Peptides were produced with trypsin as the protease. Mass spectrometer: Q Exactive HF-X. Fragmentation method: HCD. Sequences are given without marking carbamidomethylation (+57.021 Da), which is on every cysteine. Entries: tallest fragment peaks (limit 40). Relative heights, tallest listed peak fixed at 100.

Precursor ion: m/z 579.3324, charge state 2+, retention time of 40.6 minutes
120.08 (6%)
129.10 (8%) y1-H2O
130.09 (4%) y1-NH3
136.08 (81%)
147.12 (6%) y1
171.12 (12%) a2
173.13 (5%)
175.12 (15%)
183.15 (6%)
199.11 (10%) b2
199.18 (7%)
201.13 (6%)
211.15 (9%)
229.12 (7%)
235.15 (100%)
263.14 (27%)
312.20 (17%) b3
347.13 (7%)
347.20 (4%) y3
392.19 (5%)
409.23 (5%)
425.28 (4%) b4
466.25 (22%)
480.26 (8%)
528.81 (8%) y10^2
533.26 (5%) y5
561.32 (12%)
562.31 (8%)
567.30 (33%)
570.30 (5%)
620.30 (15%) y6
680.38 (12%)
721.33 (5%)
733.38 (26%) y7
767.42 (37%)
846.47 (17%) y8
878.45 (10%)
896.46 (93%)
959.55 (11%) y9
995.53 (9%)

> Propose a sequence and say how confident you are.
TPLIISGEAEK - firm, 99%

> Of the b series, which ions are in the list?
b2, b3 and b4.

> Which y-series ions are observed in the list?
y1, y3, y5, y6, y7, y8, y9 and y10.

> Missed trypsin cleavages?
Missed sites: 0.